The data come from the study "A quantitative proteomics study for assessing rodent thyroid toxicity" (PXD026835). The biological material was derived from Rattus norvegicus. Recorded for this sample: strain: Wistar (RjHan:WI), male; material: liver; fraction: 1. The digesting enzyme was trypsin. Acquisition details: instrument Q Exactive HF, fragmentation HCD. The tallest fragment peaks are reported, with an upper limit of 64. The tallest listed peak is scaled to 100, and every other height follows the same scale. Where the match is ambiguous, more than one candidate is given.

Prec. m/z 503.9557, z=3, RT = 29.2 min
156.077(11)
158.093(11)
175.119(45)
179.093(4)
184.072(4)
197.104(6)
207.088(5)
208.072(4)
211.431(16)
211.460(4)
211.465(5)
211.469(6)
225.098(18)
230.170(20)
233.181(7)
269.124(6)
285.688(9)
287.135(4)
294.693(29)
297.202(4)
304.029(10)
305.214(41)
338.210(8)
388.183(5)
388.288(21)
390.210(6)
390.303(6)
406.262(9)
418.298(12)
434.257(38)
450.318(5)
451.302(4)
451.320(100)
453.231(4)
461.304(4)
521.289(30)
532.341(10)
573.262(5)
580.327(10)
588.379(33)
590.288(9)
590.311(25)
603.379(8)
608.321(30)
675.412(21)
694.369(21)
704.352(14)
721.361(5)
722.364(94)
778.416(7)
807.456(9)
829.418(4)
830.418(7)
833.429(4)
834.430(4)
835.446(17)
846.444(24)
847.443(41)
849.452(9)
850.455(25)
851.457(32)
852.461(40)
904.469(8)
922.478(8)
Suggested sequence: [TMTpro]-ESSNLSHK[TMTpro]
Certainty: firm, 99%
Modified residues: a TMTpro tag on the N-terminus and a TMTpro tag on K8
Formula: C52[13C]14H110N14[15N]4O21
Calculated mass: 1508.8444 Da
Error: +0.6 ppm
Matched intensity: 55%
Cleavages seen: 7 of 7
Neutral mass: 1508.845 Da
Order not shown by the fragments: none
Fragment annotation: 197.104 is internal SH-28; 207.088 is internal SH-18; 225.098 is internal SH; 294.693 is y2^2; 305.214 is cleaved tag; 338.210 is y3^2; 406.262 is a1; 434.257 is b1; 451.320 is y1; 521.289 is b2; 580.327 is a3; 588.379 is y2; 590.311 is b3-18; 608.321 is b3; 675.412 is y3; 694.369 is a4; 704.352 is b4-18; 722.364 is b4; 807.456 is a5; 835.446 is b5; 904.469 is b6-18; 922.478 is b6